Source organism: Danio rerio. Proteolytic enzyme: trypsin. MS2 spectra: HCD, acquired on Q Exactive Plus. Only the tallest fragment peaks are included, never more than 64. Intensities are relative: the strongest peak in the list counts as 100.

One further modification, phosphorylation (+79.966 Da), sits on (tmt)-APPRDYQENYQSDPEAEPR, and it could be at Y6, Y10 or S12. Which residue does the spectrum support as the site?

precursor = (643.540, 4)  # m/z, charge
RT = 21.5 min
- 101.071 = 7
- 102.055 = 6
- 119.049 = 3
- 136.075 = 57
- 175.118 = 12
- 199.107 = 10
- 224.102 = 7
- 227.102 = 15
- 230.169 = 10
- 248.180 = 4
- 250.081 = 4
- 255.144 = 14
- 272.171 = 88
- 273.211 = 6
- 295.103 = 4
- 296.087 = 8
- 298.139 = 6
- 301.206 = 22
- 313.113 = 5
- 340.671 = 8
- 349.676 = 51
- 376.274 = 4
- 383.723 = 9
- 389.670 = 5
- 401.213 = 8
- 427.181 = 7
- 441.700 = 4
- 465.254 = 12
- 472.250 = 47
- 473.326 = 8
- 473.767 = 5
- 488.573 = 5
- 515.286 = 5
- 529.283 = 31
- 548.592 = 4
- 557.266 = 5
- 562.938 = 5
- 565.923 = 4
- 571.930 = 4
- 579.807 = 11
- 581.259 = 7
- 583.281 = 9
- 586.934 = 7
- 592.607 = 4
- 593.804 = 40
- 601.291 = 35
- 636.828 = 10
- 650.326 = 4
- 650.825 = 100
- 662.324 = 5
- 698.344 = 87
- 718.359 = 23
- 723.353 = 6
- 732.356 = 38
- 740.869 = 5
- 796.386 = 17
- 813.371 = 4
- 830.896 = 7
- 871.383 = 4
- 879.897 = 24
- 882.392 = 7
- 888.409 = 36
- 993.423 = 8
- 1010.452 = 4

The modification lies on S12, hence (tmt)-APPRDYQENYQS(ph)DPEAEPR. b10^2 at 732.356 and b11^2 at 796.386 can be explained by S12 but not by Y10. Judged by b8^2 at 593.804, b9^2 at 650.825 and b10^2 at 732.356, the fit is to S12 and not to Y6.

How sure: near certain
Peaks accounted for:
y1 175.12
y2 272.17
y3 401.21
y4 472.25
y5 601.29
y6 698.34
y6^2 349.68
y7 813.37
b1 301.21
b5^2 383.72
b6^2 465.25
b7^2 529.28
b8^2 593.80
b9^2 650.83
b10^2 732.36
b11^2 796.39
y2-17 255.14
y5-18 583.28
y6-18^2 340.67
y8-98 882.39
y8-98^2 441.70
y9-98 1010.45
b10-18^2 723.35
b12-98^2 830.90
b13-98^2 888.41
a1 273.21
int(PE-28) 199.11
int(PE) 227.10
int(PEA) 298.14
int(PEAE) 427.18
Imm-Q 101.07
Imm-E 102.06
Imm-Y 136.08
cleaved tag 230.17